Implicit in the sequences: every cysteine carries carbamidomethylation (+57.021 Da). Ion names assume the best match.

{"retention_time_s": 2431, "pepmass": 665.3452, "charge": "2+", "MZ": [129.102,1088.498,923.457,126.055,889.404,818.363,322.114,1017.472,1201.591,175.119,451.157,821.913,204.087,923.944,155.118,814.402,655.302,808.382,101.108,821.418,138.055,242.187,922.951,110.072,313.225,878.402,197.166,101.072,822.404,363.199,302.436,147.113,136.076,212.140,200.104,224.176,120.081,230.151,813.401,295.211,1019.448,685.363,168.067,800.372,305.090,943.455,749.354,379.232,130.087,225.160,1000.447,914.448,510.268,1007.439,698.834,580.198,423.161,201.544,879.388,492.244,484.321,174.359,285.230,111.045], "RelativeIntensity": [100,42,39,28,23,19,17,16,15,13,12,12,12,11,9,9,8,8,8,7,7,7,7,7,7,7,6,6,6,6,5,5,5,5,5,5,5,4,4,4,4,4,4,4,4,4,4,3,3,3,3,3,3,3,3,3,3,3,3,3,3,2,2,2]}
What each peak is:
m/z 175.119: y1
m/z 363.199: y3
m/z 492.244: y4
m/z 655.302: y5
m/z 818.363: y6
m/z 889.404: y7
m/z 1017.472: y8
m/z 1088.498: y9
m/z 1201.591: y10
m/z 242.187: b2
m/z 313.225: b3
m/z 800.372: y6-H2O
m/z 1000.447: y8-NH3
m/z 224.176: b2-H2O
m/z 225.160: b2-NH3
m/z 295.211: b3-H2O
m/z 821.418: b7-NH3
m/z 101.108: a1
m/z 285.230: a3
m/z 101.072: immonium Q
m/z 136.076: immonium Y
Best candidate: KLAQAYYESTR [0.99]
Molecular formula: C59H92N16O19 | Backbone bonds with an ion: 9 of 10 | From protein: Filaggrin (FLG, P20930) | Location: 80-90 | Species: Homo sapiens | Residues the ladder does not order: S9-T10

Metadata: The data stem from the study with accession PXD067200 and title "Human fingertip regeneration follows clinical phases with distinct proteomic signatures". Derived from Homo sapiens. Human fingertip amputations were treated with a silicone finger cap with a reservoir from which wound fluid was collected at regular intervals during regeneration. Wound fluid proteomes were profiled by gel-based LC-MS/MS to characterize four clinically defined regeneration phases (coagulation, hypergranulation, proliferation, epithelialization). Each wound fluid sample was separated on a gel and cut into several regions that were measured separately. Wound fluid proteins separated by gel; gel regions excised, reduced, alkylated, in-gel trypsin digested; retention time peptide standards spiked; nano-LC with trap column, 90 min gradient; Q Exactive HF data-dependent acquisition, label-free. Conditions of this sample: material: wound fluid; clinical group: fingertip amputation wound; treatment: silicone finger cap. The digestion used trypsin. MS/MS acquired on Q Exactive HF.